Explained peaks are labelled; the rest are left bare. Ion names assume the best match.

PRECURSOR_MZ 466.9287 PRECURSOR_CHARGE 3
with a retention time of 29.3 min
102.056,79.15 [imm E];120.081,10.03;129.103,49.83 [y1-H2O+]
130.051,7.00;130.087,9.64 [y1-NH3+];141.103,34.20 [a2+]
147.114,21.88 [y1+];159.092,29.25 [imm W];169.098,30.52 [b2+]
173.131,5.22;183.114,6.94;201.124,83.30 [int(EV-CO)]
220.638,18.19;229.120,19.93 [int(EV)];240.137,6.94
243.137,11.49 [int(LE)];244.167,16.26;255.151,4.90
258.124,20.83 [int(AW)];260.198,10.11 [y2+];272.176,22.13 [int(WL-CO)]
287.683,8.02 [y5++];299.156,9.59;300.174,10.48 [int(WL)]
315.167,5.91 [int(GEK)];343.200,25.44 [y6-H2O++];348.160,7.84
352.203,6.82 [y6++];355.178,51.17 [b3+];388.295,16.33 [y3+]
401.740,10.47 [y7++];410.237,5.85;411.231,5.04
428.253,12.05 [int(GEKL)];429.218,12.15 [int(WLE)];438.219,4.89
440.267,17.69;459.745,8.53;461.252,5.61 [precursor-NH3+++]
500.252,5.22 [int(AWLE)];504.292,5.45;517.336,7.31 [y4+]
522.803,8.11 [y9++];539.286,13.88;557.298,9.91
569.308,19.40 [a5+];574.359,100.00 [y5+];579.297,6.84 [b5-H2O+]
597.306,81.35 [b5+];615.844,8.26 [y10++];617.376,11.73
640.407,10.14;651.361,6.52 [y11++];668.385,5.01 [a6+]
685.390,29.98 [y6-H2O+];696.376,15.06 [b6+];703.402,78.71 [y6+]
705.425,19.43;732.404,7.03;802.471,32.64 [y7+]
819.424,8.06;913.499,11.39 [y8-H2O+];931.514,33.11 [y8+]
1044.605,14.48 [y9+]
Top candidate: PAWLEVEGEKLK
Certainty: very high, 99%
Chemical formula: C65H103N15O19 | Mass error: +6.3 ppm | Explained intensity: 83% | Protein match: Small ribosomal subunit protein uS4 (rpsD, A0A4P6HSP9) | Position in protein: 170-181 | Measured neutral mass: 1397.764 Da

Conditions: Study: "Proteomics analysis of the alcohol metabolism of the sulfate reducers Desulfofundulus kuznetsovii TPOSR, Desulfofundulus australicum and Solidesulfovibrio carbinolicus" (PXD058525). The sample: material: cells; genotype: wild type; treatment: electron donor: methanol; dose: 20 mM; medium: sulfate basal medium with cobalt and vitamin B12; time: mid-exponential phase. The protein sample was treated with trypsin for digestion. Fragment spectra were generated by HCD and measured on Orbitrap Exploris 480.